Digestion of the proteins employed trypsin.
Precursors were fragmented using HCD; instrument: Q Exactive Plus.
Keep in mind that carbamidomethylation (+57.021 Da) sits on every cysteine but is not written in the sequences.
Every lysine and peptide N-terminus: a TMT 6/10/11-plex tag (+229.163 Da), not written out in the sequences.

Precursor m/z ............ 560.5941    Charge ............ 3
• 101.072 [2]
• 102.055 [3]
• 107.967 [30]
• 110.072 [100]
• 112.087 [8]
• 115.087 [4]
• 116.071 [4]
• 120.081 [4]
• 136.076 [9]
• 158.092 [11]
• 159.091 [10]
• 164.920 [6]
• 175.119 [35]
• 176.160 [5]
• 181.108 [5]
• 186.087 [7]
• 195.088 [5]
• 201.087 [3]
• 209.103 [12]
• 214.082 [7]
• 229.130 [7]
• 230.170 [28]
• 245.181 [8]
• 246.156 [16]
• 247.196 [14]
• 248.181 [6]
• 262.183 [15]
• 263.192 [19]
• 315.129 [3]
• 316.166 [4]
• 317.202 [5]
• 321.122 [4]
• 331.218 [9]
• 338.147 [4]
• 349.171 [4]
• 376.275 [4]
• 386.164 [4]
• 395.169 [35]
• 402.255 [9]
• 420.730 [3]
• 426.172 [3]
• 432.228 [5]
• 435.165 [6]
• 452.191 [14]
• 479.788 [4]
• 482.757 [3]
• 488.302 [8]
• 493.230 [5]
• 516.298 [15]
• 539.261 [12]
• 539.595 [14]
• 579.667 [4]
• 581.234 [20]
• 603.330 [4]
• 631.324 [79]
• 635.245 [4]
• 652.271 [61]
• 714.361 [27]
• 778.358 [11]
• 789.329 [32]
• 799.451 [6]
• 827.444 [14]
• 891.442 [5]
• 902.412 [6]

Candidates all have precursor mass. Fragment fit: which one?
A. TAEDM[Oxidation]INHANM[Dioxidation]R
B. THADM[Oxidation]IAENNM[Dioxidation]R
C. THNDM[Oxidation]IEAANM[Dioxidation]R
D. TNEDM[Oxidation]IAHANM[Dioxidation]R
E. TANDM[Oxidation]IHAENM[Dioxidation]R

Result: E, TANDM[Oxidation]IHAENM[Dioxidation]R. Matching the b and y ions to the spectrum gives 5 for A, 4 for B, 5 for C, 4 for D and 14 for E.

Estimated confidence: highly likely, 90%
Interpreted peaks:
ion	m/z
y1	175.119
y2	338.147
y3	452.191
y4	581.234
y5	652.271
y6	789.329
y6²⁺	395.169
y7	902.412
b1	331.218
b2	402.255
b3	516.298
b4	631.324
b5	778.358
b6	891.442
y1-NH3	158.092
y2-NH3	321.122
y3-NH3	435.165
y5-NH3	635.245
y6-H2O²⁺	386.164
b5-CH4SO	714.361
b6-CH4SO	827.444
a3	488.302
a4	603.330
p-CH4SO³⁺	539.261
HA-CO internal	181.108
AN internal	186.087
AE internal	201.087
HA internal	209.103
AEN internal	315.129
immonium E	102.055
immonium H	110.072
immonium R-NH3	112.087
whole tag	230.170
p-CH4SO³⁺ 13C	539.595